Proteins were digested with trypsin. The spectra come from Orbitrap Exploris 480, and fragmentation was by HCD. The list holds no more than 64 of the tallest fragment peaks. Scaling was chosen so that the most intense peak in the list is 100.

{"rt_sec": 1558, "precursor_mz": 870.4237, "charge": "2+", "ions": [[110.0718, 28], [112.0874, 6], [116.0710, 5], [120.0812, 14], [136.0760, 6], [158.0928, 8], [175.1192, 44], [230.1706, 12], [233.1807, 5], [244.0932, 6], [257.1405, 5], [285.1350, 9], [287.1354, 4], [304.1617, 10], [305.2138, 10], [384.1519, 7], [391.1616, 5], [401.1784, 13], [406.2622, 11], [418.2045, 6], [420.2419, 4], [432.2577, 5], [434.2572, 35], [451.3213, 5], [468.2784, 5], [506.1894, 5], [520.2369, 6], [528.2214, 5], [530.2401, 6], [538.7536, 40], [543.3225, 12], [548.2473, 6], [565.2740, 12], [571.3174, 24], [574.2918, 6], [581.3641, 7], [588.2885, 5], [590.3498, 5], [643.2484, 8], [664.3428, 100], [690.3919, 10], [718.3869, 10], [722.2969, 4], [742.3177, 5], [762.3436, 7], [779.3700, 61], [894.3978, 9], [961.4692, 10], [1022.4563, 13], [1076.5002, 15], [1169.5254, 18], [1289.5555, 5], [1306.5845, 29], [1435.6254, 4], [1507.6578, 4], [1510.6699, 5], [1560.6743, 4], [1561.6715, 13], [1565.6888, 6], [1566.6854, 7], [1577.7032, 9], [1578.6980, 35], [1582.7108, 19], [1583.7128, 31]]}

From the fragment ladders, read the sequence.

Taking the precursor at m/z 870.4237 with its charge of 2+, we get a neutral mass of 1738.833 Da.

Starting from water plus a proton (19.018), the y series reads from the C-terminus:
y1 175.1192: +156.1014 = R
y2 304.1617: +129.0425 = E
y3 418.2045: +114.0428 = N
y4 565.2740: +147.0695 = F
y5 664.3428: +99.0688 = V
y6 779.3700: +115.0272 = D
y7 894.3978: +115.0278 = D
y8 1022.4563: +128.0585 = Q
y9 1169.5254: +147.0691 = F
y10 1306.5845: +137.0591 = H
From the last y ion up to MH+: 433.26 = E with the terminal +304.21

In the b series, reading runs from the N-terminus and begins at a proton (1.007):
b1 434.2572: +433.2499 = E with the terminal +304.21
b2 571.3174: +137.0602 = H
b3 718.3869: +147.0695 = F
b5 961.4692: +243.0823 = a gap that could be D + Q, or E + N, or G + W
b6 1076.5002: +115.0310 = D

Match: (+304.21)-EHFQDDVFNER, calculated mass 1738.824 Da.

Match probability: 99%
Interpreted peaks: imm. H = 110.0718 | imm. R-NH3 = 112.0874 | imm. F = 120.0812 | y1-NH3 = 158.0928 | y1 = 175.1192 | QD internal = 244.0932 | HF-CO internal = 257.1405 | HF internal = 285.1350 | y2-NH3 = 287.1354 | y2 = 304.1617 | intact tag = 305.2138 | FQD internal = 391.1616 | y3-NH3 = 401.1784 | a1 = 406.2622 | y3 = 418.2045 | b1 = 434.2572 | FQDD internal = 506.1894 | HFQD internal = 528.2214 | b6-NH3^2+ = 530.2401 | b6^2+ = 538.7536 | a2 = 543.3225 | y4-NH3 = 548.2473 | y4 = 565.2740 | b2 = 571.3174 | b7^2+ = 588.2885 | y5 = 664.3428 | a3 = 690.3919 | b3 = 718.3869 | y6-NH3 = 762.3436 | y6 = 779.3700 | y7 = 894.3978 | b5 = 961.4692 | y8 = 1022.4563 | b6 = 1076.5002 | y9 = 1169.5254 | y10-NH3 = 1289.5555 | y10 = 1306.5845